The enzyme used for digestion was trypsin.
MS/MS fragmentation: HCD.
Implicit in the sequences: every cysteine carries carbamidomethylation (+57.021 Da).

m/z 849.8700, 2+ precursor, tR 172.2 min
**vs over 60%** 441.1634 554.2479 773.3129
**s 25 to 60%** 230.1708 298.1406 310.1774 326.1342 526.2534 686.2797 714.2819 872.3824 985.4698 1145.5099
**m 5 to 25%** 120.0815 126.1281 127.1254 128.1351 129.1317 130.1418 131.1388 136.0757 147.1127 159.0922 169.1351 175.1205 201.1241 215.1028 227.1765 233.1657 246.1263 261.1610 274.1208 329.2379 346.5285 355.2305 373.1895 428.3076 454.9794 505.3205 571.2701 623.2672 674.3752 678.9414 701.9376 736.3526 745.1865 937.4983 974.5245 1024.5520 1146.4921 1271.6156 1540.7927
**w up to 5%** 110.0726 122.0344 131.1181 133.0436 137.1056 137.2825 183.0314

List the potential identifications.
(-17.03)-QDVDLCLVSSCEYK (confident)

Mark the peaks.
b4 = 441.1634 | y6 = 773.3129 | b5 = 554.2479 | y7 = 872.3824 | y9 = 1145.5099 | y5 = 686.2797 | y8 = 985.4698 | y2 = 310.1774 | b3 = 326.1342 | a5 = 526.2534 | b6 = 714.2819 | a3 = 298.1406 | internal DV = 215.1028 | y1 = 147.1127 | imm. Y = 136.0757 | internal LC = 274.1208 | internal CLV = 373.1895 | internal LC-CO = 246.1263 | imm. C(cam) = 133.0436